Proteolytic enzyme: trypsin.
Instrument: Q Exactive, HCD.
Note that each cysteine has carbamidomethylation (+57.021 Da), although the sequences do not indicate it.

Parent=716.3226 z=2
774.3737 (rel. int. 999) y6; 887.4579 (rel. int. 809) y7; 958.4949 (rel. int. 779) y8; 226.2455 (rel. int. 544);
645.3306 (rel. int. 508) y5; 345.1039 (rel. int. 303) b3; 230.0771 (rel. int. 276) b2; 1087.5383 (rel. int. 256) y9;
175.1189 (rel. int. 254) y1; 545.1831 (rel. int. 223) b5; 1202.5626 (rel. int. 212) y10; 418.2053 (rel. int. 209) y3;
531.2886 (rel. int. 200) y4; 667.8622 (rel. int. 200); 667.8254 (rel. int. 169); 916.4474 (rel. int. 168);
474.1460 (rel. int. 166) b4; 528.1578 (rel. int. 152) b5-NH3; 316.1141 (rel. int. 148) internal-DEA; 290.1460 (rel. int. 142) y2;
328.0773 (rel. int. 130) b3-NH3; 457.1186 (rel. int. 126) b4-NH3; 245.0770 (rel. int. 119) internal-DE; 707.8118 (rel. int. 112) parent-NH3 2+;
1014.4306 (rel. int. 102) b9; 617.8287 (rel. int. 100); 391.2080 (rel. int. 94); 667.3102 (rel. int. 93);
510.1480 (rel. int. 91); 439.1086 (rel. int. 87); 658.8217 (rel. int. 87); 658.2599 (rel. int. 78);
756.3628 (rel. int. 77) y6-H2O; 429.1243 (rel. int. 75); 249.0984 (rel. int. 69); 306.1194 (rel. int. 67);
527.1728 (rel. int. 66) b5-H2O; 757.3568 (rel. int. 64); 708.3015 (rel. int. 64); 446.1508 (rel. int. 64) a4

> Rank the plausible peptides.
DNDEALENLQDR 0.99

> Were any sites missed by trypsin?
No missed sites.

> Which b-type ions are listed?
b2, b3, b4, b5 and b9.

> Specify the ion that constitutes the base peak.
Ion y6 is the peak at m/z 774.3737: the last 6 residues (ENLQDR), charge 1+.

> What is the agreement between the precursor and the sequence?
theoretical_mz=716.3210; error=+2.3 ppm.